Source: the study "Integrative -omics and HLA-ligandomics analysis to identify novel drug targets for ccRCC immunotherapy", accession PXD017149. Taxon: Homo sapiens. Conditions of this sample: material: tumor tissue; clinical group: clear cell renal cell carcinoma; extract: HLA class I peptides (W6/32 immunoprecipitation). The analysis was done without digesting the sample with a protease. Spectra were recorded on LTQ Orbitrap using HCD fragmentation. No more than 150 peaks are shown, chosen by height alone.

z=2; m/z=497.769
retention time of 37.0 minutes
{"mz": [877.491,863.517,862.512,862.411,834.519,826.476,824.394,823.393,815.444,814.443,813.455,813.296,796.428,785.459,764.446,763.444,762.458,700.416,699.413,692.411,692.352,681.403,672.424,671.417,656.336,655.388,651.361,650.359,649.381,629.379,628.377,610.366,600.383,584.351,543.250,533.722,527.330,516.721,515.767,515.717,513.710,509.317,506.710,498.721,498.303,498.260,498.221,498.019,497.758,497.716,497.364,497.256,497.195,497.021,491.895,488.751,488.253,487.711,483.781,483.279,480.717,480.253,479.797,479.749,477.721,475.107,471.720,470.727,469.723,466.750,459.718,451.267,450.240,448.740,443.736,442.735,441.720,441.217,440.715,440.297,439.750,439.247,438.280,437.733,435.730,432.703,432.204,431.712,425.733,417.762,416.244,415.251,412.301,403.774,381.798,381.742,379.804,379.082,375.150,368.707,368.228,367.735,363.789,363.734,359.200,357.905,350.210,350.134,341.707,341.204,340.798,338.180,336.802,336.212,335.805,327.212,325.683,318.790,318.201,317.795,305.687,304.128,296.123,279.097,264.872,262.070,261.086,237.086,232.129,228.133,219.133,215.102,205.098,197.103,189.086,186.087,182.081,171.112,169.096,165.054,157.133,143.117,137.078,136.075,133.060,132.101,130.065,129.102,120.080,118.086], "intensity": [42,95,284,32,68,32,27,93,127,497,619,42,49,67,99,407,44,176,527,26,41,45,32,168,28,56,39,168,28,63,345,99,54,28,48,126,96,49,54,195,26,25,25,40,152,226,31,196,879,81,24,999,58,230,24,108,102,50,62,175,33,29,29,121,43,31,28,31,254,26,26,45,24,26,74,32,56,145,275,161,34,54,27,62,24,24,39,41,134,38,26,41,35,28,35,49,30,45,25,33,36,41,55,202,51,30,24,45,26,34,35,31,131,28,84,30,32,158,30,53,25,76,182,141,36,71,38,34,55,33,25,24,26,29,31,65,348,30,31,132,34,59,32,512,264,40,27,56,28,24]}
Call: GRLLSTANY [confident]
Chemical formula: C43H71N13O14 | Calculated monoisotopic mass: 993.5243 Da | Bond coverage: 6 of 8 | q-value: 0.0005 | Protein match: Procollagen-lysine,2-oxoglutarate 5-dioxygenase 2 (PLOD2, O00469)
What each peak is: 813.455 = b_8, 699.413 = b_7, 136.075 = immonium Y, 182.081 = y_1, 628.377 = b_6, 296.123 = y_2, 700.416 = b_7 iso1, 671.417 = a_7, 440.297 = b_4, 279.097 = y_2-NH3, 610.366 = b_6-H2O, 527.330 = b_5, 785.459 = a_8, 629.379 = b_6 iso1, 600.383 = a_6, 796.428 = b_8-NH3, 681.403 = b_7-H2O, 350.134 = y_3-NH3, 415.251 = int. LLST, 412.301 = a_4, 341.204 = b_7-H2O^2, 672.424 = a_7 iso1, 137.078 = immonium Y iso1, 327.212 = b_3, 197.103 = b_2-NH3, 341.707 = b_7-H2O^2 iso1, 509.317 = b_5-H2O, 305.687 = b_6-H2O^2, 350.210 = b_7^2